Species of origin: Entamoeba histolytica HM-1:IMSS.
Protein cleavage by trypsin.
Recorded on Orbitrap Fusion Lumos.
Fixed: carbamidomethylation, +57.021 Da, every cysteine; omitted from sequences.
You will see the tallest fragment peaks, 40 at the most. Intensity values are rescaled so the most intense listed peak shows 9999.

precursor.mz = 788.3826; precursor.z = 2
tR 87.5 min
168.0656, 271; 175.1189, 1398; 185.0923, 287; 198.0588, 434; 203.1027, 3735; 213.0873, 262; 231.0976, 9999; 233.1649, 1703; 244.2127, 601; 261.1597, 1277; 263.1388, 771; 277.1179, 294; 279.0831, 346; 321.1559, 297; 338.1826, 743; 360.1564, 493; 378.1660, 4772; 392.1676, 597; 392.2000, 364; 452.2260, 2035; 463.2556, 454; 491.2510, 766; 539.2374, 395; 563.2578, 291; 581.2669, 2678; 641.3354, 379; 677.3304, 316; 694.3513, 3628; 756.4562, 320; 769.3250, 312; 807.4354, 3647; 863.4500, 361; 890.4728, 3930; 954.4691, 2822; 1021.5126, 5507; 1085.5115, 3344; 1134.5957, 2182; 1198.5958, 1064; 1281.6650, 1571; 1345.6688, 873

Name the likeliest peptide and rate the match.
#1 TEFLMM[Oxidation]LLENYR 98%

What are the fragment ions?
175.12 y1+
203.10 a2+
213.09 b2-H2O+
231.10 b2+
233.16 int. FL-CO
261.16 int. FL
277.12 int. EF
279.08 int. MM[Oxidation]
321.16 y2-NH3+
338.18 y2+
360.16 b3-H2O+
378.17 b3+
392.17 int. LMM[Oxidation]
392.20 int. FLM
452.23 y3+
463.26 a4+
491.25 b4+
539.24 int. FLMM[Oxidation]
563.26 y4-H2O+
581.27 y4+
677.33 y5-NH3+
694.35 y5+
769.33 b6+
807.44 y6+
890.47 y7-CH4SO+
954.47 y7+
1021.51 y8-CH4SO+
1085.51 y8+
1134.60 y9-CH4SO+
1198.60 y9+
1281.67 y10-CH4SO+
1345.67 y10+

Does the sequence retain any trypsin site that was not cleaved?
None were missed.